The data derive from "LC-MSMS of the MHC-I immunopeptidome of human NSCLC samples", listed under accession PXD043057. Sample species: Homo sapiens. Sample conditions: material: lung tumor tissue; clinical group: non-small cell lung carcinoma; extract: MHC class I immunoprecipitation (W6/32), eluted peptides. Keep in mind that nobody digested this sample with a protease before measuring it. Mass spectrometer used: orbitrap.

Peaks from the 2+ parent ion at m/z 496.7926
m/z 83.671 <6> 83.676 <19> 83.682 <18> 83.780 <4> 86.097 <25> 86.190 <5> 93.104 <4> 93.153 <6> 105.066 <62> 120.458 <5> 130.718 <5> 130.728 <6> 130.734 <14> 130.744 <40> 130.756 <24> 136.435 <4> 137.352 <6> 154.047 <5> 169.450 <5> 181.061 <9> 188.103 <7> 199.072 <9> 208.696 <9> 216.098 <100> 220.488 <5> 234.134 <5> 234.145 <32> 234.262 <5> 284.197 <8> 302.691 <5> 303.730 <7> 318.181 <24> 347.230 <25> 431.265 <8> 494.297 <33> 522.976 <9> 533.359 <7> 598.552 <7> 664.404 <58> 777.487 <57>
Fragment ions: 234.145 -> y2 +SK, 347.230 -> y3 +I, 494.297 -> y4 +F, 664.404 -> y6 +GI, 777.487 -> y7 +L, 216.098 -> b2 +SQ, 199.072 -> b2-17, 188.103 -> a2, 284.197 -> int. LGI, 318.181 -> int. GIF, 431.265 -> int. LGIF, 86.097 -> L/I immonium
Ranked matches:
1. SQLGIFISK: almost certain, 99%
Molecular formula: C46H77N11O13
Monoisotopic mass: 991.5702 Da
Precursor error: +0.4 ppm
Explained intensity: 56%
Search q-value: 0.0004
Protein: PDZ domain-containing protein 11 (PDZD11, Q5EBL8)
Location: 68-76
Precursor neutral mass: 991.571 Da